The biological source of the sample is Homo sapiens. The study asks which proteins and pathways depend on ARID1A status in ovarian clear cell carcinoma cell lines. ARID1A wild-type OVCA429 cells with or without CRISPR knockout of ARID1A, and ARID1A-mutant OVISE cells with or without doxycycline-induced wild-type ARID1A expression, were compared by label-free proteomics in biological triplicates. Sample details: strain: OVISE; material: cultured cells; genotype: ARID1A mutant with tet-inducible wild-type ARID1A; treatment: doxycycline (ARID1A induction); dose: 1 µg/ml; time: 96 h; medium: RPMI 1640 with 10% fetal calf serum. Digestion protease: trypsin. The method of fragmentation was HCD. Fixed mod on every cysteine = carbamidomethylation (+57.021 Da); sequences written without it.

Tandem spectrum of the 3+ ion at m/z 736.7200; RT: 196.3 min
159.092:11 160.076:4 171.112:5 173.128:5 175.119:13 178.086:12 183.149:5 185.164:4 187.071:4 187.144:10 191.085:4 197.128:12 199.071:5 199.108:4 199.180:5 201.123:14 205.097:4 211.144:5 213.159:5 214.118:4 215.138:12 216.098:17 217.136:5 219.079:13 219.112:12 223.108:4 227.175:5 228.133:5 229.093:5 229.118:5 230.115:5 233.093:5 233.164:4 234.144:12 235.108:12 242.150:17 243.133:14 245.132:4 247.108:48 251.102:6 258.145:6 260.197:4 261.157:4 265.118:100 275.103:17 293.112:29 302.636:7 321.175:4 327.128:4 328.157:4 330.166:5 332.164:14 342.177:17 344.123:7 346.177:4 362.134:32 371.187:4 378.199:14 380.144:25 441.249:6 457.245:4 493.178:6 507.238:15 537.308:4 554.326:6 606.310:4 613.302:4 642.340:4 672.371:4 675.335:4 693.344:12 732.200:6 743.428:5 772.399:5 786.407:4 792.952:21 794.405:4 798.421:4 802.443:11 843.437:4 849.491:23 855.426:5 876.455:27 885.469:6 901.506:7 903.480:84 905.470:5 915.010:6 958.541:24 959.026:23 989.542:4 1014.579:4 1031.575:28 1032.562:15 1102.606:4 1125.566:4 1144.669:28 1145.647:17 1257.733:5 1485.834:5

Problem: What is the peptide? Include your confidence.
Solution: (ac)-SYSMIVNNLLKPISVEGSSK, probability 99%

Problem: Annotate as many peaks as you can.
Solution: [(265.118, "a2"), (903.480, "y9"), (362.134, "b3-H2O"), (293.112, "b2"), (1144.669, "y11"), (1031.575, "y10"), (380.144, "b3"), (958.541, "y18^2"), (849.491, "y16^2"), (792.952, "y15^2"), (342.177, "internal NNL"), (275.103, "b2-H2O"), (507.238, "y5"), (201.123, "internal IS"), (378.199, "y4"), (332.164, "internal SMI"), (219.079, "internal SM"), (234.144, "y2"), (693.344, "y7"), (915.010, "y17^2"), (493.178, "b4-H2O"), (441.249, "internal IVNN"), (885.469, "y9-H2O"), (251.102, "internal YS"), (199.180, "internal LL-CO"), (1485.834, "y14"), (217.136, "internal MI-CO"), (229.093, "internal NN"), (213.159, "internal IV"), (228.133, "internal NL"), (743.428, "y14^2"), (233.093, "internal YS-H2O"), (1257.733, "y12"), (173.128, "internal IS-CO"), (229.118, "internal VE"), (227.175, "internal LL"), (183.149, "internal PI-CO"), (211.144, "internal PI"), (187.071, "internal EG"), (214.118, "internal VN"), (191.085, "internal SM-CO"), (606.310, "y6"), (245.132, "internal MI"), (223.108, "internal YS-CO"), (185.164, "internal IV-CO"), (321.175, "y3"), (675.335, "y7-H2O")]

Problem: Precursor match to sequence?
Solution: Expected m/z 736.7242; deviation -5.7 ppm.

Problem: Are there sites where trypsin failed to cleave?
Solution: It has none.

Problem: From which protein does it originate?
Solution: Calcyclin-binding protein (CACYBP, Q9HB71), residues 124 to 143.

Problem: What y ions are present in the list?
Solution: y2, y3, y4, y5, y6, y7, y9, y10, y11, y12, y14, y15, y16, y17 and y18.